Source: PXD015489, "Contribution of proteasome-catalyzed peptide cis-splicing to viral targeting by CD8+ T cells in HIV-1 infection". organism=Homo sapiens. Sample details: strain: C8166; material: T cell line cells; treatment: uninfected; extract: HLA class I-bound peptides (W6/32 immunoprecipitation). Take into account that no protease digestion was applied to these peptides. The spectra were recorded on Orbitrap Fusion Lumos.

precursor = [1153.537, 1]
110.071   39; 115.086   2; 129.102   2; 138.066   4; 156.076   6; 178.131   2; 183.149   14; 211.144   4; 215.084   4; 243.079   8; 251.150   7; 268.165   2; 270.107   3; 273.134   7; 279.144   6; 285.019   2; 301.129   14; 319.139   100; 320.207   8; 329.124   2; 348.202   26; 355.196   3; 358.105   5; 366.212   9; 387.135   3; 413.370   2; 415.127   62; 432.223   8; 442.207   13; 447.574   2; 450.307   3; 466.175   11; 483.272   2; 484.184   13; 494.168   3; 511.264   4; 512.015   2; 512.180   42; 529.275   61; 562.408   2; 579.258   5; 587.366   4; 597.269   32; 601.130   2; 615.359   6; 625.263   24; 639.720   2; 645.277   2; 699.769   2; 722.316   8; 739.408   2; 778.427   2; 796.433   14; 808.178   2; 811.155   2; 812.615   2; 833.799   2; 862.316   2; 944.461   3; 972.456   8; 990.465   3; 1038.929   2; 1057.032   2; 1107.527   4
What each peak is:
319.139	y2+
415.127	b4+
529.275	y4+
512.180	b5+
110.071	imm(H)
597.269	a6+
348.202	int(PLH)
625.263	b6+
301.129	y2-H2O+
183.149	int(PL-CO)
796.433	y7+
484.184	a5+
243.079	b2+
972.456	b9+
722.316	b7+
432.223	y3+
251.150	int(LH)
358.105	b3+
511.264	y4-H2O+
215.084	a2+
211.144	int(PL)
270.107	int(DGP)
944.461	a9+
387.135	a4+
494.168	b5-H2O+
739.408	y6+
268.165	int(GPL)
Likeliest peptide: [-17.0265]-QMDGPLPLHY (0.99)
Mods: cyclisation to pyroglutamate on the N-terminus
Chemical formula: C53H76N12O15S
Intensity explained: 79%
Bonds covered: 8 of 9
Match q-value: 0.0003
Protein match: Sestrin-1 (SESN1, Q9Y6P5)
Protein positions: 107-116